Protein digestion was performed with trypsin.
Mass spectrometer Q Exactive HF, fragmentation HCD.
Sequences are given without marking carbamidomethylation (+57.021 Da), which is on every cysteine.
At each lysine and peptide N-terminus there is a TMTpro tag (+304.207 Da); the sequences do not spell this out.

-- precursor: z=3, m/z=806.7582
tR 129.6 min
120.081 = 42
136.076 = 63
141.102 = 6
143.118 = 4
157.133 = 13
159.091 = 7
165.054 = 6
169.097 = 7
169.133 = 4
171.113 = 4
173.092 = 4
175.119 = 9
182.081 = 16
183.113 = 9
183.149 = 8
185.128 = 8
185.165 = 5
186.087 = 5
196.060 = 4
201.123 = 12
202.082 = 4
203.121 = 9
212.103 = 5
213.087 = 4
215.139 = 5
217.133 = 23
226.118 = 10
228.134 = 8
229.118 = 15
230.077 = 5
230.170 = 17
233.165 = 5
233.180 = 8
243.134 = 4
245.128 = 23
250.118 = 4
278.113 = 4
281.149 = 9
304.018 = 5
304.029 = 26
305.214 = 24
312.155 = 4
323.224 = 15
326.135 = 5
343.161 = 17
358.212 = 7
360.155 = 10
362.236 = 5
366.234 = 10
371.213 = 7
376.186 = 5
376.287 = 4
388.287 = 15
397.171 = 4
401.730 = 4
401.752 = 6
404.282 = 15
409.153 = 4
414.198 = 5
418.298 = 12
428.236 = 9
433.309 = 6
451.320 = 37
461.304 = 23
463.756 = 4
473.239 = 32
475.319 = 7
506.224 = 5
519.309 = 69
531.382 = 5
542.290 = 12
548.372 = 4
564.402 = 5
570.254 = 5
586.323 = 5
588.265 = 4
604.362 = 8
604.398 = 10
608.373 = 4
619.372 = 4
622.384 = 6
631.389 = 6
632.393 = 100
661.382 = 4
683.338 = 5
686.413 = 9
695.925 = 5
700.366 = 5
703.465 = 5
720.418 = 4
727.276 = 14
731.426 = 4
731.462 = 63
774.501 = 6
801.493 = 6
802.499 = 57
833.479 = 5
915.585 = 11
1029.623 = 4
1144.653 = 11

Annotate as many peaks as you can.
120.081 [imm. F] | 136.076 [imm. Y] | 182.081 [y1] | 281.149 [y2] | 305.214 [intact tag] | 343.161 [int. IND] | 358.212 [int. PFI] | 360.155 [int. DPF] | 376.186 [int. FID] | 376.287 [a1] | 404.282 [b1] | 409.153 [int. NYM] | 414.198 [int. AIND] | 473.239 [int. DPFI] | 506.224 [int. DLNY] | 519.309 [b2] | 586.323 [int. PFIDL] | 604.398 [a3] | 632.393 [b3] | 700.366 [int. PFIDLN] | 703.465 [a4] | 731.462 [b4] | 774.501 [a5] | 802.499 [b5] | 915.585 [b6] | 1029.623 [b7] | 1144.653 [b8]

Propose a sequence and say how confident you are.
VDIVAINDPFIDLNYMVY
Probability correct: 99%
Lower-ranked matches: none close

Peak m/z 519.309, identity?
Assignment for m/z 519.309: b2, i.e. the first 2 residues (VD), charge 1+.

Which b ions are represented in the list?
b1, b2, b3, b4, b5, b6, b7 and b8.